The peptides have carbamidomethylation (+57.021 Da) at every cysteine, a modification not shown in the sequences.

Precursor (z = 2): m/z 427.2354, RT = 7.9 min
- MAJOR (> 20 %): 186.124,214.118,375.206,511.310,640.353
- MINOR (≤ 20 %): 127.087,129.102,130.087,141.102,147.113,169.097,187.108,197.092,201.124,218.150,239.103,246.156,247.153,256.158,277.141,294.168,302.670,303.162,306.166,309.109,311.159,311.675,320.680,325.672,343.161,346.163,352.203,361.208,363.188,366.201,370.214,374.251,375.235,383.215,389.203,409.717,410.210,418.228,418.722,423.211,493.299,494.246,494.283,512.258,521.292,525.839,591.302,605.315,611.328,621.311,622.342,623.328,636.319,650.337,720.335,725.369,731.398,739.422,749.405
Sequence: NVEHRAK
P(correct): 99%
Modifications: none
Chemical formula: C35H60N14O11
Calculated mass: 852.4566 Da
Precursor error: -0.4 ppm
Share of listed intensity explained: 67%
Cleavages seen: 6 of 6
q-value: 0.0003
Precursor neutral mass: 852.456 Da
Specificity: one end was not made by the enzyme
Residues whose order the peaks leave open: none
Interpreted peaks: 129.102 = y1-H2O | 130.087 = y1-NH3 | 147.113 = y1 | 186.124 = a2 | 197.092 = b2-NH3 | 201.124 = y2-NH3 | 214.118 = b2 | 218.150 = y2 | 256.158 = y4++ | 294.168 = internal-HR | 311.675 = y5-H2O++ | 320.680 = y5++ | 343.161 = b3 | 361.208 = y6-H2O++ | 370.214 = y6++ | 374.251 = y3 | 418.228 = parent-H2O++ | 418.722 = parent-NH3++ | 423.211 = internal-EHR | 493.299 = y4-H2O | 494.246 = internal-EHRA | 494.283 = y4-NH3 | 511.310 = y4 | 622.342 = y5-H2O | 623.328 = y5-NH3 | 636.319 = b5 | 640.353 = y5 | 739.422 = y6

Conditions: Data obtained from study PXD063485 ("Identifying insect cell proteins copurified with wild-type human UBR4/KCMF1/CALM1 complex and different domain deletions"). Species of origin: Trichoplusia ni. Recorded for this sample: strain: High Five cells; material: purified recombinant human UBR4/KCMF1/CALM1 complex with copurified insect proteins; extract: HisTrap affinity and size-exclusion purification. Enzyme used for proteolysis: trypsin. Acquired on Orbitrap Exploris 480 with HCD.